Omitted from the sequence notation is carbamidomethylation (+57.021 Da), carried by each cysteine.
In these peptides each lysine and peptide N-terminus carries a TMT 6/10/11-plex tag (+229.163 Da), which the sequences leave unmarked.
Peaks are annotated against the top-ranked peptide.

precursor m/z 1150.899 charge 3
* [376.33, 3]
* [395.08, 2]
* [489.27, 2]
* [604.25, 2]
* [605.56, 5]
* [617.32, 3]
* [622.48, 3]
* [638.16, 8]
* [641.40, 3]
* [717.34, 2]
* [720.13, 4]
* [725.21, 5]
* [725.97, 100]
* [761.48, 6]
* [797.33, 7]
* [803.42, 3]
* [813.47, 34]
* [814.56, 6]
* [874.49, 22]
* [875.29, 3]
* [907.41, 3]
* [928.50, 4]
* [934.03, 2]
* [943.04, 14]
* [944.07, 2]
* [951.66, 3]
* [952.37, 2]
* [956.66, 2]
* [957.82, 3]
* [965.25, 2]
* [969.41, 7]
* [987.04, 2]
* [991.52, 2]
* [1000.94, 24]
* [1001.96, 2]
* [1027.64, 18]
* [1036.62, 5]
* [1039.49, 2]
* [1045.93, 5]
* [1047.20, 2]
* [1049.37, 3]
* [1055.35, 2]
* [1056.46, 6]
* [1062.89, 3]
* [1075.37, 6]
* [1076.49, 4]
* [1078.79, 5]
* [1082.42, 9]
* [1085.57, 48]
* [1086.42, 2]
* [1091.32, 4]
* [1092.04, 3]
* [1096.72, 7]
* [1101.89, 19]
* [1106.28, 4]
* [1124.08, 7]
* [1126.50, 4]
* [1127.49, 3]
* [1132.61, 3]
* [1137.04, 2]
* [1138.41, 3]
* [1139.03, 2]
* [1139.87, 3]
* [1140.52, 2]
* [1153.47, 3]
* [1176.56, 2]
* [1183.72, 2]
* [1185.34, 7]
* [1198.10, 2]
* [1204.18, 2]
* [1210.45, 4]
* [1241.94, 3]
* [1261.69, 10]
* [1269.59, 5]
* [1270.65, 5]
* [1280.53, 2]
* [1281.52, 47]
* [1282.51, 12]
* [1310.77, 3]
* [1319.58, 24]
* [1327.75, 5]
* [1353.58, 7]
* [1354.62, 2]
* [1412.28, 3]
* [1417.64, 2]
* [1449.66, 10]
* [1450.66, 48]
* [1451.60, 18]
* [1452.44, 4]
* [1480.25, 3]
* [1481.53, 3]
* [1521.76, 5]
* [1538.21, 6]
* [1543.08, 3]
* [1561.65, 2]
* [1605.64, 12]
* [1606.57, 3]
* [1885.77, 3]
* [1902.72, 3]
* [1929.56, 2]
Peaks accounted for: {"376.33": "y1", "489.27": "y2", "617.32": "y3", "813.47": "y5", "928.50": "y6", "1056.46": "y7", "1353.58": "y10", "1450.66": "y11", "725.97": "y11++", "1521.76": "y12", "874.49": "y14++", "1085.57": "y18++", "1327.75": "y24++", "797.33": "b5", "969.41": "b7", "1082.42": "b8", "1153.47": "b9", "1210.45": "b10", "1281.52": "b11", "1449.66": "b13", "1000.94": "b18++", "1198.10": "b22++", "1261.69": "b23++", "1319.58": "b24++", "1481.53": "b27++", "1538.21": "b28++", "1605.64": "b15-H3PO4", "803.42": "b15-H3PO4++", "1902.72": "b18-H3PO4", "814.56": "y5 iso1", "1282.51": "b11 iso1", "1354.62": "y10 iso1", "1451.60": "y11 iso1", "1606.57": "b15-H3PO4 iso1"}
Proposed peptides:
  SHVEDGDIAGAPASS[Phospho]PEAPPAEQDPVQLK 0.90
  SHVEDGDIAGAPAS[Phospho]SPEAPPAEQDPVQLK 0.05
PTMs: phosphorylation on S15
Elemental formula: C140[13C]8H235N36[15N]2O54P
Monoisotopic mass: 3449.6758 Da
Explained intensity: 66%
Cleavages seen: 17 of 28
From protein: Ribosome-binding protein 1 (RRBP1, Q9P2E9)
Residues: 1263-1291
Neutral mass: 3449.675 Da
Order not fixed by the main ion series: S1-D5, G6-D7, P12-A13, S14-S15, P16-E17, P20-E22, P25-V26

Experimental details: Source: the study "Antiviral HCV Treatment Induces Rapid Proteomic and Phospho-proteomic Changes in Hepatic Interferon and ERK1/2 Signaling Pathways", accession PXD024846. Source species: Homo sapiens. Sample conditions: material: liver biopsy; clinical group: chronic hepatitis C virus infection; treatment: before and after direct-acting antiviral therapy mixed in TMT plex. Run on Orbitrap Fusion. Low-resolution MS/MS; allow 0.5 m/z on fragment masses.